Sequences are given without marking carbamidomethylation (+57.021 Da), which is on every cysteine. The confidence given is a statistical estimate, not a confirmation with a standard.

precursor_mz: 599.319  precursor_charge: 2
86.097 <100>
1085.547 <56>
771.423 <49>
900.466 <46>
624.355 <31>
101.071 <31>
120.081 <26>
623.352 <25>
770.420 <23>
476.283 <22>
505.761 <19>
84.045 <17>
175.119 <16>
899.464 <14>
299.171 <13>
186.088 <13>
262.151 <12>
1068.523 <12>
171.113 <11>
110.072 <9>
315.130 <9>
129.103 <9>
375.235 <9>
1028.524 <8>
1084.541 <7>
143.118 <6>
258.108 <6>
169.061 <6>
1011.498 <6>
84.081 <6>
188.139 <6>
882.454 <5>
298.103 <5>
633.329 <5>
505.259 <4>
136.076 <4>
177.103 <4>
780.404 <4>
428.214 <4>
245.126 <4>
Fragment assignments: imm. L/I = 86.10, imm. Q = 101.07, imm. F = 120.08, y5+ = 623.35, y6+ = 770.42, y4+ = 476.28, imm. E-H2O = 84.05, y1+ = 175.12, y7+ = 899.46, b3+ = 299.17, internal-GQ = 186.09, y2+ = 262.15, b2+ = 171.11, internal-GQE = 315.13, y3+ = 375.24, y9+ = 1084.54, a2+ = 143.12, internal-QE = 258.11, y8-H2O++ = 505.26, b4+ = 428.21, y2-NH3+ = 245.13
Leading candidate: IGQEFFTISR
Match probability: 99%
PTMs: none
Calculated mass: 1196.6190 Da
Intensity explained: 56%
Residues the ladder does not order: none

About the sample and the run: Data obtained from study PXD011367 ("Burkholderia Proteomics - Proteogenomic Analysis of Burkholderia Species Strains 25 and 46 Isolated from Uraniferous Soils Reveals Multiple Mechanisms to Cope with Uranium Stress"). The sample was prepared from Burkholderia sp. H5.7(2011). Sample details: strain: SRS-46; genome: SAMN08567954; material: cells; treatment: untreated (no uranium); dose: 0 µM uranium; time: 1 day; medium: 4 M medium with 0.04% yeast extract. The proteins had been digested by trypsin. Measured on Q Exactive.